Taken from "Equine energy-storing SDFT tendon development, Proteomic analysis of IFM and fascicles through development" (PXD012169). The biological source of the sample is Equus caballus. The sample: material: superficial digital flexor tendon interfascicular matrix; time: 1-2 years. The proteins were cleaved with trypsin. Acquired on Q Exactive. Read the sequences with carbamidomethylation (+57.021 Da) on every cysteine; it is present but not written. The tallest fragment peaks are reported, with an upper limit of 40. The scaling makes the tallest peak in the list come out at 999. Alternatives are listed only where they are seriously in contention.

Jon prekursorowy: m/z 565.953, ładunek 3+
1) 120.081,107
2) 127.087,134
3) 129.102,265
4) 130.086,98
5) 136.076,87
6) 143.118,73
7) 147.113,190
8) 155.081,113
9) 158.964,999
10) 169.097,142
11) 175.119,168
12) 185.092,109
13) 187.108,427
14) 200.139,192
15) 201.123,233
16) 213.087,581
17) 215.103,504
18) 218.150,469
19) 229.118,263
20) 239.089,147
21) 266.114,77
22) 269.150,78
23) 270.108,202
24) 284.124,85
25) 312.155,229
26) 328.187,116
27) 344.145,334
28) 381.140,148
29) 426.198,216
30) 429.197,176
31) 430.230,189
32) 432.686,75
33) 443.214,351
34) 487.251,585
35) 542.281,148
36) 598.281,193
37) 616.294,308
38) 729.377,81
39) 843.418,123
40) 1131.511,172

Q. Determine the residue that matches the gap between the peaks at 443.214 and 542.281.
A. Spacing 99.067 -> valine (V), residue mass 99.068.

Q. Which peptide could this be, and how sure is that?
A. VDIDVPDVNIEGPDAK
Probability correct: 99%
Could also be: none in contention

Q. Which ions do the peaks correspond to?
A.
- int. GP-CO, 127.09
- y1-H2O, 129.10
- y1-NH3, 130.09
- y1, 147.11
- int. GP, 155.08
- int. PD-CO, 185.09
- a2, 187.11
- y2-H2O, 200.14
- y2-NH3, 201.12
- int. PD, 213.09
- b2, 215.10
- y2, 218.15
- int. DI, 229.12
- int. EGP-H2O, 266.11
- int. GPD, 270.11
- int. EGP, 284.12
- int. DVP, 312.16
- b3, 328.19
- int. DID, 344.15
- int. PDVN, 426.20
- y4, 430.23
- b4, 443.21
- y5, 487.25
- b5, 542.28
- y6-H2O, 598.28
- y6, 616.29
- y7, 729.38
- y8, 843.42